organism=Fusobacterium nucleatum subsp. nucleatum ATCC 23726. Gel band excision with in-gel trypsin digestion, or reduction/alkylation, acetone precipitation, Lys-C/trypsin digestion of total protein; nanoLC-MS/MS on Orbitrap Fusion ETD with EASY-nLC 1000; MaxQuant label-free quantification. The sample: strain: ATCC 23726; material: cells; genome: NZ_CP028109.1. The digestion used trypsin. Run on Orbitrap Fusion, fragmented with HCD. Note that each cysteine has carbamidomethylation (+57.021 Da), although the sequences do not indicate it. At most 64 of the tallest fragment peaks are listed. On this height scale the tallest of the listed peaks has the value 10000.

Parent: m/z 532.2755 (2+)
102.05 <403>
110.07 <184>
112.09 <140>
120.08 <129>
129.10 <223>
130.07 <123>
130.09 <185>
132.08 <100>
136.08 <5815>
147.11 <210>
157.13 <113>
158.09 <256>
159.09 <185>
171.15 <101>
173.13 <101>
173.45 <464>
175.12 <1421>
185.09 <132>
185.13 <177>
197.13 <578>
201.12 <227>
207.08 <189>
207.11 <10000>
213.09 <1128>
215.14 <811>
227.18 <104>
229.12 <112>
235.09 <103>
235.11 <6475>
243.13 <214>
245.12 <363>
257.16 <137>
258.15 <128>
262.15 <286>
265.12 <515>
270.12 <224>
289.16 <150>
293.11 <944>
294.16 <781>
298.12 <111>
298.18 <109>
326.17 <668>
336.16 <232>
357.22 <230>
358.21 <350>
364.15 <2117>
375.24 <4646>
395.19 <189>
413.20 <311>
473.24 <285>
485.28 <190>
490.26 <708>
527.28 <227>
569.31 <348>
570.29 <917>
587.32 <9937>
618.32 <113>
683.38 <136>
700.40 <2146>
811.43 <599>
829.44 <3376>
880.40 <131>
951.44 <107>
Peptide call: AYEIPDLSR
Conf.: near certain
Runners-up: none found
Calculated mass: 1062.5346 Da | Precursor error: +1.8 ppm | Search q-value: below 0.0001 | Species: Fusobacterium nucleatum
Labelled peaks: E immonium (102.05); R-NH3 immonium (112.09); Y immonium (136.08); y1-NH3 (158.09); internal LS-CO (173.13); y1 (175.12); internal PD-CO (185.09); internal LS (201.12); a2 (207.11); internal PD (213.09); internal EI-CO (215.14); internal DL (229.12); b2 (235.11); internal EI (243.13); y2-NH3 (245.12); y2 (262.15); internal YE-CO (265.12); internal YE (293.11); y5²⁺ (294.16); internal IPD (326.17); a3 (336.16); y3-H2O (357.22); y3-NH3 (358.21); b3 (364.15); y3 (375.24); internal PDLS (413.20); y4-NH3 (473.24); y4 (490.26); y5-H2O (569.31); y5-NH3 (570.29); y5 (587.32); y6-NH3 (683.38); y6 (700.40); y7-H2O (811.43); y7 (829.44)